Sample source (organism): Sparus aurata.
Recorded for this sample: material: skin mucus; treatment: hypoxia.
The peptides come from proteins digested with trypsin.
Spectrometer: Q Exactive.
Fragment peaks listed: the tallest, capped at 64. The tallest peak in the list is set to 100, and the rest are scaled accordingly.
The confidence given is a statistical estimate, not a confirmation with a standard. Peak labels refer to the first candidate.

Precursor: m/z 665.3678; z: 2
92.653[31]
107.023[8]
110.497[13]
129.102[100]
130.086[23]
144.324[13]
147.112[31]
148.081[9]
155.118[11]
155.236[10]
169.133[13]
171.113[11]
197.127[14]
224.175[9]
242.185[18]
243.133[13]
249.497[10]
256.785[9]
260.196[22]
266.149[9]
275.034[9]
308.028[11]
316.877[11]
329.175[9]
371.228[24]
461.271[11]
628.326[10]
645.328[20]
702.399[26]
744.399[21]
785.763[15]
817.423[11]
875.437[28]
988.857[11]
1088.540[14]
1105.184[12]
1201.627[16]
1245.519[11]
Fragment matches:
129.102,y1-18
147.112,y1
702.399,y6
371.228,b3
130.086,y1-17
260.196,y2
242.185,b2
1201.627,y11
1088.540,y10
817.423,y7
628.326,b6
224.175,b2-18
Candidate peptides:
- KLEAAN[Deamidated]AELELK | 99%
PTMs: deamidation on N6
Precursor mass error: +1.7 ppm
Intensity explained: 47%
Bond coverage: 7 of 11
Protein: Keratin, type I cytoskeletal 13-like (LOC115575999, A0A671WEC4)
Organism: Sparus aurata
Stretches of unproven order: A7-E10